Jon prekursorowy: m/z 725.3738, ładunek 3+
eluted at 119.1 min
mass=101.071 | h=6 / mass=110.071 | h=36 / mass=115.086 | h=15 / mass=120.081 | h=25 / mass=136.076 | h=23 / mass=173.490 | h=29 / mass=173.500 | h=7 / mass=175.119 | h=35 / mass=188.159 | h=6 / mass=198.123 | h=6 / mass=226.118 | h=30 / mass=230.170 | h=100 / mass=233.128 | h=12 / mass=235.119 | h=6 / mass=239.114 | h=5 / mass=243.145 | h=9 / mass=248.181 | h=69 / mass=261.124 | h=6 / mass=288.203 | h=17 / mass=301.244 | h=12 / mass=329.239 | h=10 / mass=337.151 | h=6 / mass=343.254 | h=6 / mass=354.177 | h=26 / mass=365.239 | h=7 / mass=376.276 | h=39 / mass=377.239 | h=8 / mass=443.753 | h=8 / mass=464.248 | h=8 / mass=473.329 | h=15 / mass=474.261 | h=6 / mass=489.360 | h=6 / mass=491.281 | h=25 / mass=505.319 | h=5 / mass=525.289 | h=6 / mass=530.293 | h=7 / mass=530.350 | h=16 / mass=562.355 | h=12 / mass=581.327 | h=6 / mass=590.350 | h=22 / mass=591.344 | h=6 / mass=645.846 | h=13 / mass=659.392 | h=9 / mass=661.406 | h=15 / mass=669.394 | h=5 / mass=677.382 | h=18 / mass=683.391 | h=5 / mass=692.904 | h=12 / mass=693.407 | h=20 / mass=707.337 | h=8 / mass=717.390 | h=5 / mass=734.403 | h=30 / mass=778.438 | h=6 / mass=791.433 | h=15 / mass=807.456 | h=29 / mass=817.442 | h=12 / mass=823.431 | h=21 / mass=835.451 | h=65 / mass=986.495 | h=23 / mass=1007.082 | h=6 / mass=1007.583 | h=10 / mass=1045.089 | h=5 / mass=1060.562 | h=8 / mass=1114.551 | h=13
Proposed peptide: [+229.1629]-FNVSGTPQQYVPYSTTR, 99%
Molecular formula: C95[13C]4H149N24[15N]O30; Calculated monoisotopic mass: 2173.1007 Da; Mass error: -0.5 ppm; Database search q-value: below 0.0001; Taxon: Sus scrofa; Observed mass: 2173.100 Da
Peak labels: y1+ (175.12), y4+ (464.25), y7+ (823.43), y8+ (986.50), y9+ (1114.55), b1+ (377.24), b2+ (491.28), b3+ (590.35), b4+ (677.38), b5+ (734.40), b6+ (835.45), b8+ (1060.56), y6-NH3+ (707.34), b6-H2O+ (817.44), a3+ (562.36), a6+ (807.46), int(PQQ) (354.18), imm. Q (101.07), imm. F (120.08), imm. Y (136.08), cleaved tag (230.17)

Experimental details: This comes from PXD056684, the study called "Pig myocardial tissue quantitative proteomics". The biological material was derived from Sus scrofa domesticus. Sample conditions: strain: Large White; material: myocardial tissue. The digest was prepared with trypsin. Precursors were fragmented using HCD; instrument: Orbitrap Fusion.